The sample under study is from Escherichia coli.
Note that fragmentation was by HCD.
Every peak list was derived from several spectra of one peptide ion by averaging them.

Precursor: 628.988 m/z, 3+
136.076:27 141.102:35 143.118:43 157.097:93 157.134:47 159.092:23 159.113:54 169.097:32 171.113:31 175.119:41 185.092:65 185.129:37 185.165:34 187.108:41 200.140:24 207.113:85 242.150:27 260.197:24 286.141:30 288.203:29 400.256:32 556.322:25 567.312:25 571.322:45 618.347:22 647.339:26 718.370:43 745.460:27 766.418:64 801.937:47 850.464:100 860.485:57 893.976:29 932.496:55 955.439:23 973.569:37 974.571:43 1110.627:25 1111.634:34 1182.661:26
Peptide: SFNWYKEVIASNGEKL [90%]
Modifications: none; Chemical formula: C87H129N21O26; Explained intensity: 16%; Cleavages seen: 4 of 15; Protein match: 6-phospho-beta-glucosidase BglA (bglA, Q46829); Location: 464-479; Protein's organism: Escherichia coli
Peak labels: 207.11 = a2; 718.37 = y7; 136.08 = Imm-Y; 647.34 = y6; 260.20 = y2; 159.09 = Imm-W; 955.44 = b7